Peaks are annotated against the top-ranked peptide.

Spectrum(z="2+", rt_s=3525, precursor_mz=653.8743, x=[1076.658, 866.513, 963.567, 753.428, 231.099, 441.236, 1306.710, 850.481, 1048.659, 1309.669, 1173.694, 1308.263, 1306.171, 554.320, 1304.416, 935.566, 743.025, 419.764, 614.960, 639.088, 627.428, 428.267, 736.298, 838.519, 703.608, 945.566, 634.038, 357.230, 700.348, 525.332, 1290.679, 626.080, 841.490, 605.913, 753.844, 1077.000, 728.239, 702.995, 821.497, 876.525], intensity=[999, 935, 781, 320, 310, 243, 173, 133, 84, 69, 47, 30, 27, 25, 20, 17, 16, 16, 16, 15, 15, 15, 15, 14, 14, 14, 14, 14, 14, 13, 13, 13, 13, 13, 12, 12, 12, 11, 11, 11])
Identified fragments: 231.099 -> y2 +PD, 441.236 -> y4 +PI, 554.320 -> y5 +I, 357.230 -> b3 +SLR, 428.267 -> b4 +A, 753.428 -> b7 +PLD, 866.513 -> b8 +I, 963.567 -> b9 +P, 1076.658 -> b10 +I, 1173.694 -> b11 +P, 945.566 -> b9-H2O, 838.519 -> a8, 935.566 -> a9, 1048.659 -> a10
Rank 1: SLRAPLDIPIPD
Conf.: 0.99
Other candidates: none found
Modified residues: none; Precursor mass error: +3.7 ppm; Matched intensity: 84%; Bond coverage: 7 of 11; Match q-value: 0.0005; Protein: Proteasome activator complex subunit 2 (PSME2, Q9UL46); Protein's organism: Homo sapiens; Stretches of unproven order: S1-R3, P5-D7

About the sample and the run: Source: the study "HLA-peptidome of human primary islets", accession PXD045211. Species: Homo sapiens. Experimental condition: material: pancreatic islets; clinical group: non-diabetic donor; treatment: none (untreated); extract: HLA class I-bound peptides (W6/32 immunoprecipitation). Digestion enzyme: none used. Instrument: timsTOF SCP.